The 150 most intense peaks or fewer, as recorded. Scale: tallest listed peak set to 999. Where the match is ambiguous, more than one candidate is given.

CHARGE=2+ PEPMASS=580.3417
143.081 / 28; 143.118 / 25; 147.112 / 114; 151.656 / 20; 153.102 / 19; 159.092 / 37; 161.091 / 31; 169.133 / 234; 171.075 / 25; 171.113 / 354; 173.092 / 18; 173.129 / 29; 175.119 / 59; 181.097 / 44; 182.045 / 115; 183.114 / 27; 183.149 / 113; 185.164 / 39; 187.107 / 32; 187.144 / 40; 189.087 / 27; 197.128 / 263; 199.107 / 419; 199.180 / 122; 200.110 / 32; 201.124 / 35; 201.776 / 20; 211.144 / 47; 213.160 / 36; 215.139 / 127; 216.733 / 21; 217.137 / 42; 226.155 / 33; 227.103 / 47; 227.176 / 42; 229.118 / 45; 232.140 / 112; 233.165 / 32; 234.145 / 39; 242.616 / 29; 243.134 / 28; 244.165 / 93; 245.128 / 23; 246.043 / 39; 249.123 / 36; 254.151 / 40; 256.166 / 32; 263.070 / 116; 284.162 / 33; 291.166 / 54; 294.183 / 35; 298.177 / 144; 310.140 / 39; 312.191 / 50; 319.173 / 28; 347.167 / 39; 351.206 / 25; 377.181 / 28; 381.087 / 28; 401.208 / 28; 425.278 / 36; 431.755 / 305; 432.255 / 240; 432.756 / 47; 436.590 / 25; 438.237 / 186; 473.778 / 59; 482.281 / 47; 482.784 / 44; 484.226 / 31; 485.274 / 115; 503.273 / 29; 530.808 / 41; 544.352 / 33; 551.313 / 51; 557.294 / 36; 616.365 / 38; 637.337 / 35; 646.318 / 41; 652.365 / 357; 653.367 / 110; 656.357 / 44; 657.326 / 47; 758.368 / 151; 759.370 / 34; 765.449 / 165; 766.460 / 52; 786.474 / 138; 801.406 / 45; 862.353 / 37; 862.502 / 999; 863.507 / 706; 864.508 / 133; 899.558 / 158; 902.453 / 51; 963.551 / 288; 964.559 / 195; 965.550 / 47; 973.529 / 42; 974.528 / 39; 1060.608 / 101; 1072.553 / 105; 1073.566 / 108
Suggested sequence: VPTPLTLFGSK, 0.99
Modifications: none | Precursor error: +3.4 ppm | Share of listed intensity explained: 65% | Source protein: Aldehyde dehydrogenase (aldH, Q6MKW1) | Residues: 85-95 | Taxon: Bdellovibrio bacteriovorus | Measured neutral mass: 1158.669 Da
Fragment matches: 147.112 (y1), 234.145 (y2), 291.166 (y3), 438.237 (y4), 551.313 (y5), 652.365 (y6), 765.449 (y7), 862.502 (y8), 431.755 (y8++), 963.551 (y9), 482.281 (y9++), 1060.608 (y10), 530.808 (y10++), 197.128 (b2), 298.177 (b3), 169.133 (a2), 171.113 (PT-CO internal), 181.097 (PT-H2O internal), 183.149 (PL-CO internal), 187.144 (LT-CO internal), 199.107 (PT internal), 211.144 (PL internal), 215.139 (LT internal), 294.183 (TPL-H2O internal), 312.191 (TPL internal), 425.278 (PLTL internal), 200.110 (PT internal isotope), 432.255 (y8++ isotope), 432.756 (y8++ 2nd isotope), 482.784 (y9++ isotope), 653.367 (y6 isotope), 863.507 (y8 isotope), 864.508 (y8 2nd isotope), 964.559 (y9 isotope)

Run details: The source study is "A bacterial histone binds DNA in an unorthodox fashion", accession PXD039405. Conditions of this sample: organism: Bdellovibrio bacteriovorus; material: cells; extract: whole cell extract; method: Q Exactive, HCD, 120 min gradient. Proteins were subjected to digestion with trypsin. The experiment used HCD for fragmentation.